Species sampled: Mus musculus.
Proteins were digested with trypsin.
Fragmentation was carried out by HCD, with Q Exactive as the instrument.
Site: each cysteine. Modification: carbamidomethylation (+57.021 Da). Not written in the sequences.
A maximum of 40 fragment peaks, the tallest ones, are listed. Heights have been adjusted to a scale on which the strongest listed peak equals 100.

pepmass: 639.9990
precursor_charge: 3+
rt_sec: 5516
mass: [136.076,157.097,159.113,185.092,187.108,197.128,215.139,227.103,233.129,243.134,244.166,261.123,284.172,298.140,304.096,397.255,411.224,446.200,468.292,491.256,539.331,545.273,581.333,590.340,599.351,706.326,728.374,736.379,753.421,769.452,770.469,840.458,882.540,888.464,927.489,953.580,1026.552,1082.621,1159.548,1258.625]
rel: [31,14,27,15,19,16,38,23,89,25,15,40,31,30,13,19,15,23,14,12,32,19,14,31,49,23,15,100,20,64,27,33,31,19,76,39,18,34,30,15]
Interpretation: VSPYPSFNVSSDVAALHK [high]
Modifications: none; Molecular formula: C87H132N22O27; Calculated mass: 1916.9632 Da; Protein's organism: Mus musculus; Observed mass: 1916.975 Da; Residues whose order the peaks leave open: V1-S2, P3-Y4, P5-N8, D12-V13, H17-K18
Annotation:
284.172 → y2
397.255 → y3
468.292 → y4
539.331 → y5
753.421 → y7
840.458 → y8
927.489 → y9
1026.552 → y10
736.379 → y14 2+
187.108 → b2
159.113 → a2
446.200 → int PSFN
545.273 → int PSFNV
136.076 → immonium Y